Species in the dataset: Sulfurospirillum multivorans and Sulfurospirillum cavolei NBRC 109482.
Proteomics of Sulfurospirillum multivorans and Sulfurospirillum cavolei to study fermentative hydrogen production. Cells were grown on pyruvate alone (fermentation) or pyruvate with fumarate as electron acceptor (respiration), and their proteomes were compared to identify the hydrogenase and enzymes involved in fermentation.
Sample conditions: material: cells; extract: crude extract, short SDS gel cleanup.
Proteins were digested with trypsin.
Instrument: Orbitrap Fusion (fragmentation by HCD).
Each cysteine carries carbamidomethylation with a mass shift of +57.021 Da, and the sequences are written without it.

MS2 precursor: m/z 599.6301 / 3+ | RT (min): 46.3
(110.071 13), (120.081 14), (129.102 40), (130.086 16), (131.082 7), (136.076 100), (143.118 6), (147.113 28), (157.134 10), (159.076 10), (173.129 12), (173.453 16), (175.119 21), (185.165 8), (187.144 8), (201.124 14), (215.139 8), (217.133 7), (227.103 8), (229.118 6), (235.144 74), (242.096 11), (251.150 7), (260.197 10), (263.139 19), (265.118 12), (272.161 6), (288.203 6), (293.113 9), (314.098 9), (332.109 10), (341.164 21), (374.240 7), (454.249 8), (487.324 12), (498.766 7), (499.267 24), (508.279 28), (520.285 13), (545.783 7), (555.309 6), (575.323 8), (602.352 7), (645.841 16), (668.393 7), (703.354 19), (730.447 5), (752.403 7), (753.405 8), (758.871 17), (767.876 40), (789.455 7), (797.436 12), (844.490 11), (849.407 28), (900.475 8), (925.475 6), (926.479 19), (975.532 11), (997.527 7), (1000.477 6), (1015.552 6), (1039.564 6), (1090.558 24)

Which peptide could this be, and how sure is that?
VYEDSIDMNKDLNLK
Reliability: secure

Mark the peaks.
129.102 y1-H2O, 130.086 y1-NH3, 136.076 imm(Y), 147.113 y1, 173.129 int. SI-CO, 201.124 int. SI, 229.118 int. ID, 235.144 a2, 260.197 y2, 263.139 b2, 265.118 int. YE-CO, 293.113 int. YE, 314.098 int. EDS-H2O, 332.109 int. EDS, 374.240 y3, 487.324 y4, 545.783 y9++, 602.352 y5, 645.841 y11++, 703.354 y12++, 730.447 y6, 758.871 y13-H2O++, 767.876 y13++, 844.490 y7, 849.407 y14++, 975.532 y8, 1090.558 y9

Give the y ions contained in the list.
y1, y2, y3, y4, y5, y6, y7, y8, y9, y11, y12, y13 and y14.

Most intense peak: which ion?
The m/z 136.076 peak is imm(Y), meaning the immonium ion of tyrosine.